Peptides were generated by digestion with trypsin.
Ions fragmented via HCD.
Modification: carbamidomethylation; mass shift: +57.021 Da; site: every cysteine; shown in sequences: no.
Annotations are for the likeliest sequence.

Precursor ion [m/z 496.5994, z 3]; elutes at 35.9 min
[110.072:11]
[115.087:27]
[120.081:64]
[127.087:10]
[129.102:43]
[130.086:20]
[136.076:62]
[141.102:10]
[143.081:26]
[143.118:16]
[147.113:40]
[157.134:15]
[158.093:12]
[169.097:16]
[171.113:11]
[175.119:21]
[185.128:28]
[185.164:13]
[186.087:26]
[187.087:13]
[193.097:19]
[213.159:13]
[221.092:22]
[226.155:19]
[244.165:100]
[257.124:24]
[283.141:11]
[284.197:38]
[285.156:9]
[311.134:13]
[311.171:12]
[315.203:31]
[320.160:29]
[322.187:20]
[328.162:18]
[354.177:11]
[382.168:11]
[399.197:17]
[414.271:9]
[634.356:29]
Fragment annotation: 115.087 -> a2; 129.102 -> y1-H2O; 130.086 -> y1-NH3; 136.076 -> imm Y; 141.102 -> internal-AP-CO; 143.081 -> b2; 143.118 -> internal-AV-CO; 147.113 -> y1; 158.093 -> internal-AN-CO; 169.097 -> internal-AP; 171.113 -> internal-AV; 186.087 -> internal-AN; 193.097 -> internal-GY-CO; 221.092 -> internal-GY; 226.155 -> y2-H2O; 244.165 -> y2; 257.124 -> internal-AAN; 285.156 -> internal-NAV; 311.134 -> b4-NH3; 315.203 -> y3; 320.160 -> internal-VGY; 328.162 -> b4; 382.168 -> b5-NH3; 399.197 -> b5; 414.271 -> y4; 634.356 -> y6
Peptide matches: {"AAANAVEGAVGYVAPK": "99%"}
Theoretical neutral mass: 1486.7780 Da; Cleavages seen: 8 of 15; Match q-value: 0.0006; Precursor neutral mass: 1486.776 Da; Order not fixed by the main ion series: A3-N4, V6-V10, G11-Y12